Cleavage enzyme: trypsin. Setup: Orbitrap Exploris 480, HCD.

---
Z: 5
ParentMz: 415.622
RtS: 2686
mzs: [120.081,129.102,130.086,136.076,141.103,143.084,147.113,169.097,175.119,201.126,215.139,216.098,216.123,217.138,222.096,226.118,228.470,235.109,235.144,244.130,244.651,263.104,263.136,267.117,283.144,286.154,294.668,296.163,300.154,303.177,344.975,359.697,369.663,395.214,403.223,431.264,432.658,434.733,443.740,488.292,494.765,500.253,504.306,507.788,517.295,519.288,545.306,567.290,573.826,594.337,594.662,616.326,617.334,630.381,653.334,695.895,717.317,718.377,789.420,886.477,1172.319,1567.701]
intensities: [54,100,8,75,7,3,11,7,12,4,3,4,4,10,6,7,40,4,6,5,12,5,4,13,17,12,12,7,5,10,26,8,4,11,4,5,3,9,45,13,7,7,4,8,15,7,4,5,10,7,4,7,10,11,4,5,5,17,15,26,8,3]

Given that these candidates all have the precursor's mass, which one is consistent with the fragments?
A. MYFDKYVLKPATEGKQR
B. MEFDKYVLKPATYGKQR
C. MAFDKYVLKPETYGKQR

Option A. Matched b and y ions by option: 13 for A, 5 for B and 5 for C.

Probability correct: 99%
Fragment annotation: F immonium = 120.081, Y immonium = 136.076, PA-CO internal = 141.103, PA internal = 169.097, y(1) = 175.119, FD-CO internal = 235.109, YV-CO internal = 235.144, DK internal = 244.130, y(4)++ = 244.651, FD internal = 263.104, YV internal = 263.136, a(2) = 267.117, y(2)-NH3 = 286.154, y(8)+++ = 296.163, y(2) = 303.177, y(6)++ = 359.697, y(7)++ = 395.214, y(8)-H2O++ = 434.733, y(8)++ = 443.740, y(4) = 488.292, y(9)++ = 507.788, y(5) = 617.334, y(6) = 718.377, y(7) = 789.420, y(8) = 886.477